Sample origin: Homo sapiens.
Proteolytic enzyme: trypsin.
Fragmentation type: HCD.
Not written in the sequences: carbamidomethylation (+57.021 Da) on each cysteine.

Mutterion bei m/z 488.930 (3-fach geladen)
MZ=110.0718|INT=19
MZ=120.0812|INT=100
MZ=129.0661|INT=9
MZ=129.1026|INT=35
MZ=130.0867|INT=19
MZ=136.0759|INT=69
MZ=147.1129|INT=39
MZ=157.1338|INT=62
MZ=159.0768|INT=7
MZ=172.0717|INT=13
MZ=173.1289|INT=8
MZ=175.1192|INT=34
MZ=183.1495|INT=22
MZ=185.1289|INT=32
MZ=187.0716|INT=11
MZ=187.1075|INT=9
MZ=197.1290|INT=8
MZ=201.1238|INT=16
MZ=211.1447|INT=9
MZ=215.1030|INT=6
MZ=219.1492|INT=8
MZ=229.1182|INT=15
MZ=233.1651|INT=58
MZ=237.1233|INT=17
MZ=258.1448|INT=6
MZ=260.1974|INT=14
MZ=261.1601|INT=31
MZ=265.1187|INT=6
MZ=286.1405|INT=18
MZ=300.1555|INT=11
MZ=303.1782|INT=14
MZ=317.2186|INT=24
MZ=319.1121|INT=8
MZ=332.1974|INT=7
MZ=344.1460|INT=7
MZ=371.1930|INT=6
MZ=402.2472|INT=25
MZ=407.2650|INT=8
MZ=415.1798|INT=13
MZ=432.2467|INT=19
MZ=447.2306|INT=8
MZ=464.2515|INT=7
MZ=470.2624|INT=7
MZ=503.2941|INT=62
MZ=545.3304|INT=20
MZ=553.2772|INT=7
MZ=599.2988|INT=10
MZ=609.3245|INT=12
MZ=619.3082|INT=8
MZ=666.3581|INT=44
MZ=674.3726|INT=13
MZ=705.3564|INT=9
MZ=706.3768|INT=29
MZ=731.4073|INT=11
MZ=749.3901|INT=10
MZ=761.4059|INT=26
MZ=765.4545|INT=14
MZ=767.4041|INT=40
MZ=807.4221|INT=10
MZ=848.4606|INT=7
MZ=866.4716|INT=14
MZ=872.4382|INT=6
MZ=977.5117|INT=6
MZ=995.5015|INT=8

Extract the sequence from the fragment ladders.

Since the precursor at m/z 488.930 has charge 3+, its neutral mass is 1463.768 Da.

y ions, from the C-terminus, starting at water plus a proton (19.018):
y1 175.1192: +156.1014 = R
y2 303.1782: +128.0590 = Q
y3 402.2472: +99.0690 = V
y4 503.2941: +101.0469 = T
y5 666.3581: +163.0640 = Y
y6 767.4041: +101.0460 = T
y7 866.4716: +99.0675 = V
The whole peptide (MH+) lies 598.30 above the last y ion, matching a gap, left open

b series read N-terminus first; origin at a proton (1.007):
b2 185.1289: +184.1216 = a gap that could be A + L/I
b? 371.1930: +186.0641 = a gap that could be W, or A + D, or E + G
b? 470.2624: +99.0694 = V
b? 599.2988: +129.0364 = E

Putting the steps together: {184.1216}{186.0641}VEVTYTVQR. This is not a full sequence.

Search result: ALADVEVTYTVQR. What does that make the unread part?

AL weighs 184.121, for the gap of 184.1216.
AD weighs 186.064, for the gap of 186.0641.
Whole peptide: calculated 1463.762 Da, measured 1463.768.

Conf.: confident
Assignments: y1 at 175.1192; y2 at 303.1782; y3 at 402.2472; y4 at 503.2941; y5 at 666.3581; y6 at 767.4041; y7 at 866.4716; b2 at 185.1289; b4 at 371.1930; b5 at 470.2624; b6 at 599.2988; y6-H2O at 749.3901; y7-H2O at 848.4606; y8-H2O at 977.5117; a2 at 157.1338; int. ADV at 286.1405; int. LAD at 300.1555; int. DVE at 344.1460; int. ADVE at 415.1798; immonium Y at 136.0759